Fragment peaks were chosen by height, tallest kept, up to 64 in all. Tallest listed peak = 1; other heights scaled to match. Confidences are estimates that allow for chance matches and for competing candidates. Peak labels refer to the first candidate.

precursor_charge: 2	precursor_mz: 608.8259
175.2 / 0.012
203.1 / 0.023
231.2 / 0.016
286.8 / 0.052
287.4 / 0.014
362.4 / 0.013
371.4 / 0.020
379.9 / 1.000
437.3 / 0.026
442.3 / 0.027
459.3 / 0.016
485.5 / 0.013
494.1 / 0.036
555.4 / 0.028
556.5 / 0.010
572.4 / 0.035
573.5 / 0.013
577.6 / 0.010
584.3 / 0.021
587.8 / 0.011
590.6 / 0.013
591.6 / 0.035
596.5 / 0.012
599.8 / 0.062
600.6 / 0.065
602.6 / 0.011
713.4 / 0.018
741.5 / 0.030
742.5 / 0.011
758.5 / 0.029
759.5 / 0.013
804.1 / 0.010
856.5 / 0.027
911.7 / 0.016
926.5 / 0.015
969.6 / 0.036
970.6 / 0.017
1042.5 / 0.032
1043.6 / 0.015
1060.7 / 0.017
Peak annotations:
175.2	y1+
572.4	y4+
379.9	y6++
437.3	y7++
494.1	y8++
1042.5	b9+
442.3	y3-NH3+
555.4	y4-NH3+
741.5	y6-NH3+
856.5	y7-NH3+
969.6	y8-NH3+
203.1	a2+
599.8	parent-H2O++
556.5	y4-NH3+ isotope
573.5	y4+ isotope
742.5	y6-NH3+ isotope
970.6	y8-NH3+ isotope
1043.6	b9+ isotope
Best match: MVLDGEIQRR
Confidence: very strong
Lower-ranked matches: none found
Mods: none | Formula: C50H89N17O16S | Intensity explained: 77% | Backbone bonds with an ion: 5 of 9 | Neutral mass: 1215.637 Da | Stretches of unproven order: M1-V2, G5-E6, I7-R9

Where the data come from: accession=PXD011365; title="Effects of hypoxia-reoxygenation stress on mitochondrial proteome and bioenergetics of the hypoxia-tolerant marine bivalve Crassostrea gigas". Taxonomy: Magallana gigas. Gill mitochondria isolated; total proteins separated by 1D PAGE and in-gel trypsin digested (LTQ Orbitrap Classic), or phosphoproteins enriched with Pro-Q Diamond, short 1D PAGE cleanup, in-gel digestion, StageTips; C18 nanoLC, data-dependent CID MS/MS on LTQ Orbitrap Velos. Sample conditions: material: gill mitochondria. The protease used was trypsin. These are CID spectra. Fragment m/z values are accurate only to about 0.5.